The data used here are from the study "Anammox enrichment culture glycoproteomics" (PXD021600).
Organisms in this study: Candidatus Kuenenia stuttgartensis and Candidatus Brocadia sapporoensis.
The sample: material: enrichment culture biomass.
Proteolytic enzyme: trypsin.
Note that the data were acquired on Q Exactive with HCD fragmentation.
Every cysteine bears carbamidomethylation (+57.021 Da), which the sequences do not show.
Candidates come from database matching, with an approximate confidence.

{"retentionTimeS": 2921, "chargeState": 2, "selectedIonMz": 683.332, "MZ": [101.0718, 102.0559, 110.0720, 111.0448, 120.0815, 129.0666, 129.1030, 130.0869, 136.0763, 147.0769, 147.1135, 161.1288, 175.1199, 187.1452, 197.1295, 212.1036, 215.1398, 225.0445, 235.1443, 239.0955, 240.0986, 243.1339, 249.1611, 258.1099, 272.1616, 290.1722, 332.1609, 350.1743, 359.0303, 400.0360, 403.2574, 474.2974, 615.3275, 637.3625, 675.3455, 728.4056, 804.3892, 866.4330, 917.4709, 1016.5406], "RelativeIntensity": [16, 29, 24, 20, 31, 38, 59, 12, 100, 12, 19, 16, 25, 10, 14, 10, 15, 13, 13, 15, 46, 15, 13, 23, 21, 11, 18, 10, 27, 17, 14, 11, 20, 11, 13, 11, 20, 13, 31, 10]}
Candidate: EQLENDYALE(+14.02)K, 0.90
Theoretical neutral mass: 1364.6460 Da
Intensity explained: 46%
Backbone bonds with an ion: 7 of 10
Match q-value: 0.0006
From protein: Bacterioferritin (bfr, Q1Q5F8)
Organism: Kuenenia stuttgartiensis
Observed mass: 1364.649 Da
Order not shown by the fragments: E1-Q2, L3-E4, N5-D6
Assigned peaks: Q immonium (101.0718), a_1 (102.0559), y_1-H2O (129.1030), y_1-NH3 (130.0869), Y immonium (136.0763), y_1 (147.1135), b_2-H2O (240.0986), b_2 (258.1099), y_2-H2O (272.1616), y_2 (290.1722), y_3 (403.2574), y_4 (474.2974), y_5 (637.3625), y_7 (866.4330)